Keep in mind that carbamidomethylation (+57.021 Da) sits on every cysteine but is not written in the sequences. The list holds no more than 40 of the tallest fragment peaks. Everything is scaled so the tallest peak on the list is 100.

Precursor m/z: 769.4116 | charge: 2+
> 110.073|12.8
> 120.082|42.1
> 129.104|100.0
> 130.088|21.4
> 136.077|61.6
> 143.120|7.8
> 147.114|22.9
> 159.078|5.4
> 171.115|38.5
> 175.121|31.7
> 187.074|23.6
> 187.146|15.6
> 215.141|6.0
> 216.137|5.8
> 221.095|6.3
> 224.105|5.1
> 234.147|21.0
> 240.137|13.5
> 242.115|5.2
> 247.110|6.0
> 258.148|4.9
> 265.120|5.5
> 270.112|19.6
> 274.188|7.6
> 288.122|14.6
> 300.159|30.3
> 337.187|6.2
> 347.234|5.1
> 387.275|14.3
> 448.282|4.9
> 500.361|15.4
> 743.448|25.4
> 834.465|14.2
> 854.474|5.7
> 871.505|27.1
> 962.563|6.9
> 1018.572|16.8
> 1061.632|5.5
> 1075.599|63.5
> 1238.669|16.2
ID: unidentified
Neutral mass: 1536.809 Da

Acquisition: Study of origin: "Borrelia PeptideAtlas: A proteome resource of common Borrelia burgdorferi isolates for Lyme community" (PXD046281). Taxonomy: Borreliella burgdorferi. Experimental condition: strain: B31; time: stationary phase; method: Q Exactive.